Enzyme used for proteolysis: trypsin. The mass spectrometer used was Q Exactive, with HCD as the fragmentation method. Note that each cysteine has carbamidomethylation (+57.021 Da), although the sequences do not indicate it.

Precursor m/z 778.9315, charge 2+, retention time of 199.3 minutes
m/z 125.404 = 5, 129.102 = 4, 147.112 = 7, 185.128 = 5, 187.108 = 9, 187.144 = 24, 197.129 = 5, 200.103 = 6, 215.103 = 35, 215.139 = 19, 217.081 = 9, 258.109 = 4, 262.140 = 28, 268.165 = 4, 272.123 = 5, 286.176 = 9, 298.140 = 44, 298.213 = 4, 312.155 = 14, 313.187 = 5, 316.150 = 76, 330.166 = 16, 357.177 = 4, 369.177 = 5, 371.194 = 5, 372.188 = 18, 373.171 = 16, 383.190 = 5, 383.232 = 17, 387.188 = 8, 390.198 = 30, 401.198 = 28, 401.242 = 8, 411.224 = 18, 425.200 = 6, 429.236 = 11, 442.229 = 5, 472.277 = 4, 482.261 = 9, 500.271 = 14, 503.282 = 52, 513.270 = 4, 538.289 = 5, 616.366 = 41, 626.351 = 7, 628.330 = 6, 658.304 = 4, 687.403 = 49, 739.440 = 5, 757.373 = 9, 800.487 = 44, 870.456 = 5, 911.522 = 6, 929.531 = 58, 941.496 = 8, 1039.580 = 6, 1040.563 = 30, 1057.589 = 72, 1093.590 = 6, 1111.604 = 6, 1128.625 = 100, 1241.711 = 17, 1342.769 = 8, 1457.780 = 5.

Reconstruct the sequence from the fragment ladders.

At charge 2+, a precursor m/z of 778.9315 gives a neutral mass of 1555.848 Da.

In the y series, reading runs from the C-terminus and begins at water plus a proton (19.018):
y1 147.112: +128.094 = K
y2 262.140: +115.028 = D
y3 390.198: +128.058 = Q
y4 503.282: +113.084 = L/I
y5 616.366: +113.084 = L/I
y6 687.403: +71.037 = A
y7 800.487: +113.084 = L/I
y8 929.531: +129.044 = E
y9 1057.589: +128.058 = Q
y10 1128.625: +71.036 = A
y11 1241.711: +113.086 = L/I
y13 1457.780: +216.069 = a gap that may be D + T, or E + S (this step gives no order)
Step from the last y ion to MH+: 99.08 = V

Starting from a proton (1.007), the b series reads from the N-terminus:
b2 215.103: +214.096 = a gap that may be D + V (this step gives no order)
b3 316.150: +101.047 = T
b4 429.236: +113.086 = L/I
b5 500.271: +71.035 = A
b6 628.330: +128.059 = Q
b7 757.373: +129.043 = E
b8 870.456: +113.083 = L/I
b9 941.496: +71.040 = A

The complement of y 1457.780 lies 115.02 from b 215.103: D

With a calculated mass of 1555.846 Da, VDTLAQELALLQDK is the matched peptide. Caveat: nothing in these steps tells L from I.

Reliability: confident, 99%
Ions assigned:
y1-H2O 129.102
y1 147.112
internal LA 185.128
a2 187.108
internal TL-CO 187.144
internal TL-H2O 197.129
internal AQ 200.103
b2 215.103
internal TL 215.139
internal DT 217.081
internal QE 258.109
y2 262.140
internal TLA-H2O 268.165
internal TLA 286.176
b3-H2O 298.140
internal LAL 298.213
internal DTL-H2O 312.155
internal LAQ 313.187
b3 316.150
internal DTL 330.166
internal LQD 357.177
internal QEL 371.194
y3-H2O 372.188
y3-NH3 373.171
y3 390.198
a4 401.242
b4-H2O 411.224
b4 429.236
internal LAQE 442.229
a5 472.277
b5-H2O 482.261
b5 500.271
y4 503.282
y5 616.366
b6 628.330
y6 687.403
b7 757.373
y7 800.487
b8 870.456
y8-H2O 911.522
y8 929.531
b9 941.496
y9-H2O 1039.580
y9-NH3 1040.563
y9 1057.589
y10-NH3 1111.604
y10 1128.625
y11 1241.711
y13 1457.780